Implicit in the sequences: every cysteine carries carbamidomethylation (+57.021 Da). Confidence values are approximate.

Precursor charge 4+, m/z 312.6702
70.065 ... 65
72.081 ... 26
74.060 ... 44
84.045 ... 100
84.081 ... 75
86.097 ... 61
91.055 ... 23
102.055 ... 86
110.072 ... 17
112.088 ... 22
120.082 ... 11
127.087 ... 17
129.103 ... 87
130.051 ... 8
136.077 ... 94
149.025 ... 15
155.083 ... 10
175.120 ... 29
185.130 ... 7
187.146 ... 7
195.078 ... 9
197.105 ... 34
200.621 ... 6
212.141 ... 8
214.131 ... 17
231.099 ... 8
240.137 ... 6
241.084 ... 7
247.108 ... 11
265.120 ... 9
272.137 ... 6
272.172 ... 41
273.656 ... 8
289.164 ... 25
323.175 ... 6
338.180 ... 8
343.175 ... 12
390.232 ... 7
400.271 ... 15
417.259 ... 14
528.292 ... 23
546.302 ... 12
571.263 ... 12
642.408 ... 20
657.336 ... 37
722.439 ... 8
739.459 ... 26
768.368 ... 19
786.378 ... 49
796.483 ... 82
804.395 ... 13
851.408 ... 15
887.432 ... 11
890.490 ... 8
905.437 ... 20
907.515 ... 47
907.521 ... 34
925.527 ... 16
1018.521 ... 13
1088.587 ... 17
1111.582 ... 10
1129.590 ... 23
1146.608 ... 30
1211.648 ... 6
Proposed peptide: TKLTEEEKNR
Confidence: high, 99%
Elemental formula: C51H90N16O20 | Calculated mass: 1246.6517 Da | Mass error: -0.0 ppm | Bonds covered: 9 of 9 | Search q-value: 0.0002 | Protein match: Alpha-S2-casein (CSN1S2, P02663) | Position in protein: 166-175 | Species: Bos taurus
Identified fragments: imm(E-H2O) (84.045); imm(E) (102.055); imm(K-NH3) (84.081); imm(L/I) (86.097); y6-H2O (786.378); a1 (74.060); y5-H2O (657.336); y9 (1146.608); y1 (175.120); y2 (289.164); y9-NH3 (1129.590); y4-H2O (528.292); imm(R-NH3) (112.088); y7 (905.437); b4-NH3++ (214.131); y3 (417.259); y6 (804.395); y8 (1018.521); y4 (546.302); b6-NH3++ (343.175); y7-H2O (887.432); y4++ (273.656); b2-H2O (212.141); y5++ (338.180); y2-NH3 (272.137); y3-NH3++ (200.621)

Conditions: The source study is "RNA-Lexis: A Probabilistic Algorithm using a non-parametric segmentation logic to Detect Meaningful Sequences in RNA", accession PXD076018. The biological source of the sample is Homo sapiens. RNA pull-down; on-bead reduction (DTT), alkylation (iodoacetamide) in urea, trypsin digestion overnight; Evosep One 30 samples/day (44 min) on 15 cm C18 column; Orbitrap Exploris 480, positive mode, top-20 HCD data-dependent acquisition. enzyme=trypsin. Acquisition was done on Orbitrap Exploris 480. Multiply charged fragments may be listed at their singly charged m/z, since the data were charge-deconvoluted.